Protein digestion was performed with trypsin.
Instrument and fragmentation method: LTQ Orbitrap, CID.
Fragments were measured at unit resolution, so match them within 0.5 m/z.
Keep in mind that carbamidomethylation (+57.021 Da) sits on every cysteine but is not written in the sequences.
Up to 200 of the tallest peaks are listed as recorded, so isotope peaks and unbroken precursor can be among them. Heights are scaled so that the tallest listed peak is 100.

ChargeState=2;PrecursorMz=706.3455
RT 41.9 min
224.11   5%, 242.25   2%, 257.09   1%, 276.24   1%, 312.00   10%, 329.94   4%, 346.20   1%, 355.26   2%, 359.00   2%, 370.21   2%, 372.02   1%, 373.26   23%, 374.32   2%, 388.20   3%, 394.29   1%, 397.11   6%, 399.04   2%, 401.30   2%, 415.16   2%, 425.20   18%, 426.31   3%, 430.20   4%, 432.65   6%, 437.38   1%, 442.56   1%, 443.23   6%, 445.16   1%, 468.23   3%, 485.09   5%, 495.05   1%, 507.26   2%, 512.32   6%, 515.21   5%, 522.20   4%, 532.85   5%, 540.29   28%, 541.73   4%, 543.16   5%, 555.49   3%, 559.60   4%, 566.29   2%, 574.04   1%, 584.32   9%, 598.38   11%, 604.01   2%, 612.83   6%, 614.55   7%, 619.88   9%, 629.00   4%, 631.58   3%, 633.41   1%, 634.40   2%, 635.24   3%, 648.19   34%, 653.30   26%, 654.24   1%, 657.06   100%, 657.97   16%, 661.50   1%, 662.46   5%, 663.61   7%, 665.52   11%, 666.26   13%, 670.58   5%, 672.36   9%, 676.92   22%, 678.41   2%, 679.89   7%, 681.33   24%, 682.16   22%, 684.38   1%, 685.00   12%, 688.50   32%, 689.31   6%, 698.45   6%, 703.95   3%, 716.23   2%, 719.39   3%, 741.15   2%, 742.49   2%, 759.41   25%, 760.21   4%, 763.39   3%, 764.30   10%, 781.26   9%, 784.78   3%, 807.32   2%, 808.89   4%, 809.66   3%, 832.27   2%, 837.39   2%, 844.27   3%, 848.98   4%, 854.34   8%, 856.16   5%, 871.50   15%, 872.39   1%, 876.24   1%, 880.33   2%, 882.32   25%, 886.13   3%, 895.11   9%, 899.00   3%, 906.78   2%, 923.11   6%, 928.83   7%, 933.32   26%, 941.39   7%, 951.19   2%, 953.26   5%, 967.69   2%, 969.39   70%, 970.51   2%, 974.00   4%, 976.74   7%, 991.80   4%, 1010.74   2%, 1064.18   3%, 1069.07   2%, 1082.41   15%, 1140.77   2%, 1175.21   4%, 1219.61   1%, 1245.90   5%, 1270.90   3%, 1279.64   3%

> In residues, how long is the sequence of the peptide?
A total of 12 residues.

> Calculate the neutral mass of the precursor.
The expression (m/z − 1.00728) × 2 evaluates to 1410.676 Da.

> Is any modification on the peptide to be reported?
Yes, the peptide is modified: phosphorylation on S9.

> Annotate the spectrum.
y3 (373.26), y4 (540.29), y5 (653.30), y6 (781.26), y7 (882.32), y8 (969.39), y9 (1082.41), y10^2 (598.38), b4 (443.23), b7 (759.41), y4-H2O (522.20), y5-H3PO4 (555.49), y5-H2O (635.24), y6-H2O (763.39), y6-NH3 (764.30), y8-H3PO4 (871.50), b3-H2O (312.00), b4-H2O (425.20), b5-H2O (512.32), b8-H2O (854.34), b9-H3PO4 (941.39), a4 (415.16), precursor-H3PO4^2 (657.06), y3 isotope (374.32), b4-H2O isotope (426.31), y5 isotope (654.24), b7 isotope (760.21), y8 isotope (970.51)

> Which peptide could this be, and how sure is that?
ESIISTQLS[Phospho]PTR - near certain

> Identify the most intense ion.
At m/z 657.06: precursor-H3PO4^2, corresponding to the whole peptide after loss of phosphoric acid.

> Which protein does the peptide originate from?
Fibrous sheath-interacting protein 2 (Fsip2, A2ARZ3), residues 422 to 433.